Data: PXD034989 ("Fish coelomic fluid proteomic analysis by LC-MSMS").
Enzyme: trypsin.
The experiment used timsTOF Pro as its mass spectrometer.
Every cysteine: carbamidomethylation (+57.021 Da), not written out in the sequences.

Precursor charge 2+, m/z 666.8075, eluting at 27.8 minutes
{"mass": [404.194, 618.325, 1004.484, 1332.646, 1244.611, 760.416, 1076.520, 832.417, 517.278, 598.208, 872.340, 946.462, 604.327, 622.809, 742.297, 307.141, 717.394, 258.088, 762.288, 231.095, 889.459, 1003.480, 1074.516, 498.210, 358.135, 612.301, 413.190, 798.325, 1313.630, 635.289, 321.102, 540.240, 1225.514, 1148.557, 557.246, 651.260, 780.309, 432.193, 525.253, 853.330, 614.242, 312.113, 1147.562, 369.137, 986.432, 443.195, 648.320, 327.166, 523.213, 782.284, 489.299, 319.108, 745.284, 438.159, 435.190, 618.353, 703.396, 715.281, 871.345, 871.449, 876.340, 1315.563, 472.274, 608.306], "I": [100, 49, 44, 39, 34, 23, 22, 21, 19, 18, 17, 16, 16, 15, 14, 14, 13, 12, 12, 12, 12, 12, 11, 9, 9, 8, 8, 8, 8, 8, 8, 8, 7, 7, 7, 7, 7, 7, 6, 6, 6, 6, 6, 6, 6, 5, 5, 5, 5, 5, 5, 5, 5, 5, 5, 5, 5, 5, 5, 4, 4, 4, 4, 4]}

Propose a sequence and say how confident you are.
#1 EEAGNDVTLPCK (prob. 99%)

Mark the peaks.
[(231.095, "a2"), (307.141, "y2"), (312.113, "b3-H2O"), (358.135, "AGND internal"), (369.137, "b4-H2O"), (404.194, "y3"), (517.278, "y4"), (598.208, "b6-H2O"), (618.325, "y5"), (715.281, "b7"), (717.394, "y6"), (798.325, "b8-H2O"), (832.417, "y7"), (946.462, "y8"), (1003.480, "y9"), (1074.516, "y10")]
Probable co-eluting peptide: SPAADEGVDQITK, charge 2, m/z 665.83; its peaks: b4 327.166, y4 489.299, y5 604.327, y6 703.396, y7 760.416, y8 889.459, y9 1004.484